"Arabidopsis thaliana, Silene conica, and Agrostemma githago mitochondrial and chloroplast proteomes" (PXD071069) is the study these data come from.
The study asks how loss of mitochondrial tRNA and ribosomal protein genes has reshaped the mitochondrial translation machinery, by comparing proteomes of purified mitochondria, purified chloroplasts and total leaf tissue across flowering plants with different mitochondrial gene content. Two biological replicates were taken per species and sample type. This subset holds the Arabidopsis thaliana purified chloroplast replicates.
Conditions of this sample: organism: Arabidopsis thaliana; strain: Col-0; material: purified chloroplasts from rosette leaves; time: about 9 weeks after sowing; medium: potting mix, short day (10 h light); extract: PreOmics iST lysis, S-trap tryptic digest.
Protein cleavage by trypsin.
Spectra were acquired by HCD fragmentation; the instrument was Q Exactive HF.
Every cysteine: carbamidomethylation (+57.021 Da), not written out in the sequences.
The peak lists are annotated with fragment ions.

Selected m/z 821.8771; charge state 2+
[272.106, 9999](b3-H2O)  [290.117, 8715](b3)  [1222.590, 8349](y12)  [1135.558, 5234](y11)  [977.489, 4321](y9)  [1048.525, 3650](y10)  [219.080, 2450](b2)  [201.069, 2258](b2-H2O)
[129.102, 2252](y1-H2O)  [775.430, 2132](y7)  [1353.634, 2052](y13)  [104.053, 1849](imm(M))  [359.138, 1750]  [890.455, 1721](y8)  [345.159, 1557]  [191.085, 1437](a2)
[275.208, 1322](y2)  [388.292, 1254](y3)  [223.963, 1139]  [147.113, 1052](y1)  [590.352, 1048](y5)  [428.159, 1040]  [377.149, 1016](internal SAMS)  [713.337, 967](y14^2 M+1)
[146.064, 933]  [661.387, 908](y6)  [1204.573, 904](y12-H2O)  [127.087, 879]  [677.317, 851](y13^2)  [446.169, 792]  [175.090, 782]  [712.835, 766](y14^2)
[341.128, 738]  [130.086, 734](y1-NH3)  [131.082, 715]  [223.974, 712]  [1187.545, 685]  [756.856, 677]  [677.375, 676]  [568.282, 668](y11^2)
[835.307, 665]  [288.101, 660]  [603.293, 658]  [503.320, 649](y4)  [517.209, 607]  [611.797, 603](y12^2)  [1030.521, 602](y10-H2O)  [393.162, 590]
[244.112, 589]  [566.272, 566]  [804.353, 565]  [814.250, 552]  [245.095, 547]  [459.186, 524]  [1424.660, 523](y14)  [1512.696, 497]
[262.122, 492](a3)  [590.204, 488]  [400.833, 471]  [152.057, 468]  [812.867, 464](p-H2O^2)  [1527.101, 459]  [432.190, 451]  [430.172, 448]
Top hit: MSAMSSASDNASDLKK
Chance of being right: 99%
Theoretical neutral mass: 1641.7338 Da | Error: +3.5 ppm | Share of listed intensity explained: 76% | Bond coverage: 14 of 15 | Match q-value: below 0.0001 | Measured neutral mass: 1641.740 Da